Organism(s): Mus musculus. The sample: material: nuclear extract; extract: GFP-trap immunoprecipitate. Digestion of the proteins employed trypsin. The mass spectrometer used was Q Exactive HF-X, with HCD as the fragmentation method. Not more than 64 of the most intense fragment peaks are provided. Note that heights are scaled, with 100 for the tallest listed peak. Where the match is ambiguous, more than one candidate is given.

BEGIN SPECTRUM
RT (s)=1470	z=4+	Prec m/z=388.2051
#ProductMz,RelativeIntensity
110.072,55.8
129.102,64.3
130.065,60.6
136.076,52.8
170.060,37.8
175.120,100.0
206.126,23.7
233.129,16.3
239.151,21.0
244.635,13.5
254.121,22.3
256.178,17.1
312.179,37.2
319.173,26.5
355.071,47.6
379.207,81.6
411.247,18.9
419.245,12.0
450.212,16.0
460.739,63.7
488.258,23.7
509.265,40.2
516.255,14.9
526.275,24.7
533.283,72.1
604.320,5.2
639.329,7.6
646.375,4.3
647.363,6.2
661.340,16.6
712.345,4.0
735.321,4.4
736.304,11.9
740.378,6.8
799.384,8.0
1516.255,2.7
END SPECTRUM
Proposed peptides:
1. VRYNPYTNRPNR	firm, 99%
Monoisotopic mass: 1548.7910 Da
Matched intensity: 47%
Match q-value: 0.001
Source protein: Nuclear RNA export factor 1 (Nxf1, Q99JX7)
Species: Mus musculus
Observed mass: 1548.791 Da
Peak annotations: [(175.120, "y1"), (379.207, "y6²⁺"), (460.739, "y7²⁺"), (509.265, "y8²⁺"), (256.178, "b2"), (419.245, "b3"), (533.283, "b4"), (639.329, "y5-NH3"), (740.378, "y6-NH3"), (239.151, "b2-NH3"), (516.255, "b4-NH3"), (136.076, "imm. Y")]